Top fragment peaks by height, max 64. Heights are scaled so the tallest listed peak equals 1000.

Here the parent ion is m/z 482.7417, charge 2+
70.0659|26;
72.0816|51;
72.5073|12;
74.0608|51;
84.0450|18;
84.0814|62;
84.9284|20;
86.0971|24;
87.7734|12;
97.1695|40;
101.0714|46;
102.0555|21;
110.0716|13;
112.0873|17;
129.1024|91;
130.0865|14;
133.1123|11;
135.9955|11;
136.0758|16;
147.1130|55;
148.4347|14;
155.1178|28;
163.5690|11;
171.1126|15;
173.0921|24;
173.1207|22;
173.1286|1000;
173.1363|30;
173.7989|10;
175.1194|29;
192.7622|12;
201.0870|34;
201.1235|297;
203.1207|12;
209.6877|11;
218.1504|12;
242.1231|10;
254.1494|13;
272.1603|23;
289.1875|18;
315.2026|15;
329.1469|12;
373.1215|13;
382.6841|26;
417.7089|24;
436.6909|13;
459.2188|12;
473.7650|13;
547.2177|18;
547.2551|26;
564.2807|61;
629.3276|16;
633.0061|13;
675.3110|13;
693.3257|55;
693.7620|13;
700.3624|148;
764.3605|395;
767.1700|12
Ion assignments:
147.1130  y1
218.1504  y2
289.1875  y3
564.2807  y5
693.3257  y6
764.3605  y7
382.6841  y7(2+)
201.1235  b2
272.1603  b3
129.1024  y1-H2O
130.0865  y1-NH3
547.2551  y5-NH3
629.3276  y6-CH4SO
675.3110  y6-H2O
700.3624  y7-CH4SO
254.1494  b3-H2O
74.0608  a1
173.1286  a2
171.1126  int(VA)
173.0921  int(AE-CO)
201.0870  int(AE)
329.1469  int(AEQ)
72.0816  Imm-V
84.0450  Imm-E-H2O
84.0814  Imm-K-NH3
101.0714  Imm-Q
102.0555  Imm-E
Sequence: TVAEQM(ox)AAK, 0.99
Molecular formula: C39H69N11O15S
Calculated monoisotopic mass: 963.4695 Da
Error: -0.7 ppm
Matched intensity: 83%
Order taken from the database: T1-V2, Q5-M6

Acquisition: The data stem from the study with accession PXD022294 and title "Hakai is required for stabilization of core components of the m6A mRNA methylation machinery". Sample: Drosophila melanogaster. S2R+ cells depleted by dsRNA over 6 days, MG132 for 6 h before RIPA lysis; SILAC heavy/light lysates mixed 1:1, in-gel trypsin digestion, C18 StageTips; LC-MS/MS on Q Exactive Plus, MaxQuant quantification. Recorded for this sample: strain: S2R+; material: cells; genotype: control knockdown (lacZ dsRNA). Digestion enzyme: trypsin. For these measurements the instrument was Q Exactive Plus and fragmentation was done by HCD.